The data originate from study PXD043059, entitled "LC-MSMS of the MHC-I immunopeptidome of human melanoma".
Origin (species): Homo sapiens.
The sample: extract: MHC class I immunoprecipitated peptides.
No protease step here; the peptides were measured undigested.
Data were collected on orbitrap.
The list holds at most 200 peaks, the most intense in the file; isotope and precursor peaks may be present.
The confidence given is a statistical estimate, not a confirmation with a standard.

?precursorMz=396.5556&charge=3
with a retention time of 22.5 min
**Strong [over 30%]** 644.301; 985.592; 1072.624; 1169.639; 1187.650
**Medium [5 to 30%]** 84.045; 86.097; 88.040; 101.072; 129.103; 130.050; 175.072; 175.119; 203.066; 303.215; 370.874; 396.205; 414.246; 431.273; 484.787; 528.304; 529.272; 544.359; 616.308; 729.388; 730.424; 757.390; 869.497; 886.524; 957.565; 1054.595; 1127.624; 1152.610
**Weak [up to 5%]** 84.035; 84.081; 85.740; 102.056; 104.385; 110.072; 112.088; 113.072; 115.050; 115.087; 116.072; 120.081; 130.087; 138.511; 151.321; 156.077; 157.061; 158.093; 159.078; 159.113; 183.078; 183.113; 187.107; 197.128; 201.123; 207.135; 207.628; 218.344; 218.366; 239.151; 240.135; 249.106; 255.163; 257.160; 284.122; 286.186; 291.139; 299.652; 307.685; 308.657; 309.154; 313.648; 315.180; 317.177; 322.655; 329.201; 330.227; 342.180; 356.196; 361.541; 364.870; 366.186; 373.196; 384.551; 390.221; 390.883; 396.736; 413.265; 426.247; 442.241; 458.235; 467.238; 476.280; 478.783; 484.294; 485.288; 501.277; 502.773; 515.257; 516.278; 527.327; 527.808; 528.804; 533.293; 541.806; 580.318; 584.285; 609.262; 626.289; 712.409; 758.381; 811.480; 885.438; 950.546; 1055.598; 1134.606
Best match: DSVRGELQKR, 0.99
Modifications: none
Molecular formula: C48H86N18O17
Mass error: +2.6 ppm
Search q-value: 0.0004
Protein: Cytoplasmic dynein 1 heavy chain 1 (DYNC1H1, Q14204)
Residues: 2289-2298
Protein's organism: Homo sapiens
Stretches of unproven order: none
Peak identities: 84.045 Imm-E-H2O, 84.081 Imm-K-NH3, 86.097 Imm-L/I, 88.040 a1, 101.072 Imm-Q, 102.056 Imm-E, 112.088 Imm-R-NH3, 158.093 y1-NH3, 159.113 int(SV-CO), 175.072 a2, 175.119 y1, 187.107 int(SV), 203.066 b2, 207.628 y3-NH3 2+, 257.160 int(QK), 284.122 b3-H2O, 286.186 y2-NH3, 303.215 y2, 313.648 b6-H2O 2+, 322.655 b6 2+, 329.201 y8 3+, 390.883 parent-NH3 3+, 413.265 y3-H2O, 414.246 y3-NH3, 431.273 y3, 442.241 int(VRGE), 458.235 b4, 484.294 y8-H2O 2+, 484.787 y8-NH3 2+, 485.288 y8-NH3 2+ isotope, 515.257 b5, 527.327 y4-NH3, 527.808 y9-H2O 2+, 528.304 y9-NH3 2+, 528.804 y9-NH3 2+ isotope, 544.359 y4, 616.308 a6, 626.289 b6-H2O, 644.301 b6, 712.409 y6-H2O, 729.388 a7, 730.424 y6, 757.390 b7, 869.497 y7-NH3, 885.438 b8, 886.524 y7, 985.592 y8, 1072.624 y9, 1187.650 parent